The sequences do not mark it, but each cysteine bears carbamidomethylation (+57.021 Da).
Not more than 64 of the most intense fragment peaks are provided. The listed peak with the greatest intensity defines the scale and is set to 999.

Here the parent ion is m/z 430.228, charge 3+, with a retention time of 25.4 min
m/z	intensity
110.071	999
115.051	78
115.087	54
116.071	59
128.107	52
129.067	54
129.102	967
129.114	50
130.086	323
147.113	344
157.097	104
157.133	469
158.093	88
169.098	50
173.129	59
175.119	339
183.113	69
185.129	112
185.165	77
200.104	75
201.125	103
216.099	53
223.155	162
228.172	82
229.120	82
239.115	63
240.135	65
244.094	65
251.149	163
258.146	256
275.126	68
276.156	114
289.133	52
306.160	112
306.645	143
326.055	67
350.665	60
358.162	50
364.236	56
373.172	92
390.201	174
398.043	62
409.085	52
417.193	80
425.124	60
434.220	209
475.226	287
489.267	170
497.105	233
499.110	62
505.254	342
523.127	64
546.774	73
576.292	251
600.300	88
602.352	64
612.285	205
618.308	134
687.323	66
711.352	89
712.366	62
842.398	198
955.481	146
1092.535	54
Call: VKVEEQAAQMR
Chance of being right: 99%
Molecular formula: C53H93N17O18S; Theoretical neutral mass: 1287.6605 Da; Share of listed intensity explained: 17%; Backbone bonds with an ion: 6 of 10; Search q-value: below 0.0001; Source protein: Apolipoprotein E (D5G340); Position in protein: 146-156; Organism: Oryctolagus cuniculus; Order not fixed by the main ion series: V1-K2, V3-Q6
Peak labels:
* 129.114 = immonium R
* 158.093 = y(1)-NH3
* 175.119 = y(1)
* 228.172 = b(2)
* 289.133 = y(2)-NH3
* 306.160 = y(2)
* 434.220 = y(3)
* 505.254 = y(4)
* 576.292 = y(5)
* 687.323 = y(6)-NH3
Probable co-eluting peptide: ALVTTHHLMVHGNER/4 at m/z 429.48, with b(2) 185.129, y(4) 475.226, y(5) 612.285, y(6) 711.352, y(7) 842.398, y(8) 955.481, y(9) 1092.535

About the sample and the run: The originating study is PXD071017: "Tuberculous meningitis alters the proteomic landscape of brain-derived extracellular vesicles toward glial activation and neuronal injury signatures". The material is from Oryctolagus cuniculus. Brain-derived extracellular vesicles were isolated from young rabbits with tuberculous meningitis (Mycobacterium tuberculosis infection) and from age-matched uninfected controls. Label-free proteomics compared the EV protein content between infected and uninfected animals, with 5 animals per group. Conditions of this sample: material: brain-derived extracellular vesicles. Proteolysis: trypsin. Instrument | Orbitrap Exploris 240.